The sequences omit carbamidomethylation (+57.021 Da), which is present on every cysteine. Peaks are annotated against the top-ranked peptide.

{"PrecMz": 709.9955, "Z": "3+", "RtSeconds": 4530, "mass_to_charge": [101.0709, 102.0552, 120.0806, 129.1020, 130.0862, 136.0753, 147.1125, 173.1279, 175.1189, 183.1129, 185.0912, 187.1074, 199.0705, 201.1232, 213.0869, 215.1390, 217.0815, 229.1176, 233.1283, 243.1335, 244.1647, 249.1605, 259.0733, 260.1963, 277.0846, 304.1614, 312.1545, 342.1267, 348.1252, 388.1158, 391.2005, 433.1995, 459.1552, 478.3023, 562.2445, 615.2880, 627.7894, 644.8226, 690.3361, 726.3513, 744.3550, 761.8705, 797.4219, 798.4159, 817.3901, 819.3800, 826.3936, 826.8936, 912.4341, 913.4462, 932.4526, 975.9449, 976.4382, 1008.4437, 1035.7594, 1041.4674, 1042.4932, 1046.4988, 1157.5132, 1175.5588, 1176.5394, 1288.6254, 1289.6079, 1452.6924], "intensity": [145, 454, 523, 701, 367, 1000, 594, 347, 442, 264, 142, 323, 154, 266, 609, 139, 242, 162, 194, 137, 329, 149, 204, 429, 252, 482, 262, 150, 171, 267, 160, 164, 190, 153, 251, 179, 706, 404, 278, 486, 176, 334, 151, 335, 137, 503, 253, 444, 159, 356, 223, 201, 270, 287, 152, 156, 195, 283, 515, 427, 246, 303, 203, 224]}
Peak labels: 102.06 [Imm-E]; 136.08 [Imm-Y]; 173.13 [a2]; 175.12 [y1]; 183.11 [b2-H2O]; 201.12 [b2]; 304.16 [y2]; 312.15 [b3-H2O]; 433.20 [y3]; 562.24 [y4]; 644.82 [y10^2]; 690.34 [y5]; 726.35 [y11^2]; 761.87 [y12^2]; 817.39 [y13-H2O^2]; 819.38 [y6]; 826.39 [y13^2]; 826.89 [y13^2 iso1]; 932.45 [y7]; 1046.50 [y8]; 1175.56 [y9]; 1288.63 [y10]
ID: LSEM[Oxidation]EAYLENIEKEEER
Conf.: 99%
Lower-ranked matches: none in contention
Precursor mass error: -1.5 ppm
Explained intensity: 41%
Bonds covered: 14 of 16
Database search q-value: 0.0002
Neutral mass: 2126.965 Da
Order not shown by the fragments: L1-S2, E3-M4

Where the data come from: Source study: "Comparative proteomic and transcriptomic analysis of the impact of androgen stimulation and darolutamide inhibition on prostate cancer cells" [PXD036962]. Organism: Homo sapiens. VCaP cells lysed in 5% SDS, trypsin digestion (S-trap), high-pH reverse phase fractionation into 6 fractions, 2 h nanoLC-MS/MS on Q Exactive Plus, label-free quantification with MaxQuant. Sample details: strain: VCaP; material: prostate cancer cell line. The digesting enzyme was trypsin. How were the spectra acquired? On Q Exactive Plus, using HCD.